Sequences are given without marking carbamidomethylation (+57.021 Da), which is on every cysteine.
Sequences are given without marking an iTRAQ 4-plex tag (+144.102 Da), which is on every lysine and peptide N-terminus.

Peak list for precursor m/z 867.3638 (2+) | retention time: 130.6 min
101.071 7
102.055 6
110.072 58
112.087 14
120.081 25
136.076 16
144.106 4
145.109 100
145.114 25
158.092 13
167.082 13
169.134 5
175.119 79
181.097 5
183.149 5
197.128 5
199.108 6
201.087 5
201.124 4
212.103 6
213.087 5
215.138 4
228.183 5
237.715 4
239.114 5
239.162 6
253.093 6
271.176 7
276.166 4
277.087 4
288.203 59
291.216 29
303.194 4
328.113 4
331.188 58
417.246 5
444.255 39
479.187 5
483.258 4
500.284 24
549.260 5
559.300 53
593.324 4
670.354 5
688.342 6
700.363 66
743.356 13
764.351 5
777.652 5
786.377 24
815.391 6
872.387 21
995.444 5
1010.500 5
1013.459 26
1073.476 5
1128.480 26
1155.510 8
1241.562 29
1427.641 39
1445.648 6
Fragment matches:
mz,ion
102.055,imm. E
112.087,imm. R-NH3
145.109,whole tag
158.092,y1-NH3
175.119,y1
271.176,y2-NH3
288.203,y2
303.194,a1
331.188,b1
417.246,y3
500.284,y4-CH4SO
559.300,b3
688.342,b4
700.363,y6-CH4SO
815.391,y7-CH4SO
872.387,b6-H3PO4
Best hit: WLDES[Phospho]DAEM[Oxidation]ELR
Confidence: 99%
Modifications: phosphorylation on S5 and oxidation on M9
Mass error: -0.4 ppm
Intensity explained: 50%
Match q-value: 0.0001
Taxon: Mus musculus
Precursor neutral mass: 1732.713 Da
Stretches of unproven order: L2-D3, S5-M9

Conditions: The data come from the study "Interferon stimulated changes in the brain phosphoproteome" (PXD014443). The biological material was derived from Mus musculus. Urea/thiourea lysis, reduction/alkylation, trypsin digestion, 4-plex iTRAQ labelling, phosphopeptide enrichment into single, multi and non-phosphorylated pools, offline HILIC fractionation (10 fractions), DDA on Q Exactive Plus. Conditions of this sample: material: primary astrocytes; extract: singly phosphorylated peptides; fraction: 2. Protease for the digest: trypsin.